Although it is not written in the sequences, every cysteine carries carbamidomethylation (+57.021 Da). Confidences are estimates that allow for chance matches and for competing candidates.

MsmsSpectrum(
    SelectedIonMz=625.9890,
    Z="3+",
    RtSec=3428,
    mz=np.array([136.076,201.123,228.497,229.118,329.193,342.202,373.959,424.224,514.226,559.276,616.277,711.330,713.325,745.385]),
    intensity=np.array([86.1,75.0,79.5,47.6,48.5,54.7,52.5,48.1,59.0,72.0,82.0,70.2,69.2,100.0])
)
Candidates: {"EVILPPGFDYSVTEGPR": "90%"}
Modifications: none; Monoisotopic mass: 1874.9414 Da; Error: +2.0 ppm; Intensity explained: 65%; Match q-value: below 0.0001; Stretches of unproven order: E1-V2, P5-Y10, S11-V12, T13-E14, G15-R17
Ion assignments: 136.08: imm Y | 201.12: a2 | 229.12: b2 | 329.19: y3 | 342.20: b3 | 514.23: PPGFD internal | 559.28: y5 | 711.33: y13(2+) | 745.39: y7

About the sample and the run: Taxonomy: Caulobacter vibrioides. Recorded for this sample: strain: NA1000 derivative; material: cells; extract: anti-FLAG co-immunoprecipitation after formaldehyde crosslinking. Protease used: trypsin. Spectra were recorded on Q Exactive Plus using HCD fragmentation.